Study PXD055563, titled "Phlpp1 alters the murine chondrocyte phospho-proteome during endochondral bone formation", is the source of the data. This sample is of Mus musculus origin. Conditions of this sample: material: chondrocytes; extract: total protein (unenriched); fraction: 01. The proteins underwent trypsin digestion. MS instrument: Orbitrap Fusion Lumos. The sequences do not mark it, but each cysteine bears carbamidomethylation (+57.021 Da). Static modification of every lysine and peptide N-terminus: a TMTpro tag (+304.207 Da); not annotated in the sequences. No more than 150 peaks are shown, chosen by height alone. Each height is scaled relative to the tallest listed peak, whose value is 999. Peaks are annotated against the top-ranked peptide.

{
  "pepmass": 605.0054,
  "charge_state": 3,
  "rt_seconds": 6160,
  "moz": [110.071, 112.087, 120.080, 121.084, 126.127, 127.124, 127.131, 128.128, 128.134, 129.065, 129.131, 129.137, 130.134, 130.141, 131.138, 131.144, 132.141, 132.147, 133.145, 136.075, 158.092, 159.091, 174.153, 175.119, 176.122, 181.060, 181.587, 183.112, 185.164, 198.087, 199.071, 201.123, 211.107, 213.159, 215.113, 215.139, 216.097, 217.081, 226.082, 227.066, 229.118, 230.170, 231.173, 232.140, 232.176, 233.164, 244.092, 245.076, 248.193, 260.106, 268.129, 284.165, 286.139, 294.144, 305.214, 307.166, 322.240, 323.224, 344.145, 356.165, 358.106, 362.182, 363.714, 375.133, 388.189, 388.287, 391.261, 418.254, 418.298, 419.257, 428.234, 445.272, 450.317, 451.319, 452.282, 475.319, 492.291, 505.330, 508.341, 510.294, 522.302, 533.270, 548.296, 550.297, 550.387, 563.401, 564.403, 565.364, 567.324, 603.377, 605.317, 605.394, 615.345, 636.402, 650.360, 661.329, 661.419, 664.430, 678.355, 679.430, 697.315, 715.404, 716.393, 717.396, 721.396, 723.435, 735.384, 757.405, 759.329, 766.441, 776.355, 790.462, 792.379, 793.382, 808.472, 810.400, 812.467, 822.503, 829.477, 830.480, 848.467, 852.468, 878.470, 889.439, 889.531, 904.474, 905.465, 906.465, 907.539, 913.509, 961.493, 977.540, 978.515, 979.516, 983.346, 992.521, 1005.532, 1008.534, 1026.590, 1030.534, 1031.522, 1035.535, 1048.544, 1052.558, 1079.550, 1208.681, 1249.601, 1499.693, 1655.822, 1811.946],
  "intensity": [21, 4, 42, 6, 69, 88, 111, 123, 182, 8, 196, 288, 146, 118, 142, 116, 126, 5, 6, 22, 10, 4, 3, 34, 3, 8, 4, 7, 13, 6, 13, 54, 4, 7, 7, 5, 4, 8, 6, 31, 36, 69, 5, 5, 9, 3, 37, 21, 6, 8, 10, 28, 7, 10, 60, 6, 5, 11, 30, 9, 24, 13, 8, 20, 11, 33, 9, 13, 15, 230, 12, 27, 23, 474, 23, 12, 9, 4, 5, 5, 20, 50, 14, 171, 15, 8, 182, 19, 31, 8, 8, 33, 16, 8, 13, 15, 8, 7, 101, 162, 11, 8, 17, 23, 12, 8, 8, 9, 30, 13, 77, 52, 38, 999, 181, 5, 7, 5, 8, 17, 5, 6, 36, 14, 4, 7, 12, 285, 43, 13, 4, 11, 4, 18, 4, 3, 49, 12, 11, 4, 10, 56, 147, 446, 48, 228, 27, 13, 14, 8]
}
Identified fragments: 451.319 (y1); 564.403 (y2); 679.430 (y3); 808.472 (y4); 907.539 (y5); 419.257 (b1); 550.297 (b2); 678.355 (b3); 793.382 (b4); 906.465 (b5); 1005.532 (b6); 1249.601 (b8); 661.419 (y3-H2O); 790.462 (y4-H2O); 889.531 (y5-H2O); 445.272 (y5-H2O^2); 533.270 (b2-NH3); 661.329 (b3-NH3); 776.355 (b4-NH3); 889.439 (b5-NH3); 391.261 (a1); 522.302 (a2); 650.360 (a3); 878.470 (a5); 977.540 (a6); 185.164 (int LV-CO); 201.123 (int DL-CO); 213.159 (int LV); 216.097 (int QD-CO); 217.081 (int ED-CO); 227.066 (int ED-H2O); 229.118 (int DL); 244.092 (int QD); 245.076 (int ED); 260.106 (int MQ); 344.145 (int VED); 375.133 (int MQD); 305.214 (cleaved tag); 126.127 (tag reporter); 127.124 (tag reporter); 127.131 (tag reporter); 128.128 (tag reporter); 128.134 (tag reporter); 129.131 (tag reporter); 129.137 (tag reporter); 130.134 (tag reporter); 130.141 (tag reporter); 131.138 (tag reporter); 131.144 (tag reporter); 132.141 (tag reporter); 132.147 (tag reporter); 133.145 (tag reporter)
Sequence: NMQDLVEDLK (prob. 99%)
PTMs: only the fixed ones; Chemical formula: C66[13C]14H135N15[15N]4O25S; Calculated mass: 1811.9948 Da; Precursor error: -0.3 ppm; Bonds covered: 9 of 9; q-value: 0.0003; Source protein: Keratin, type II cytoskeletal 6B (KRT6B, P04259); Protein positions: 241-250; Species: Homo sapiens; Precursor neutral mass: 1811.994 Da; Residues the ladder does not order: none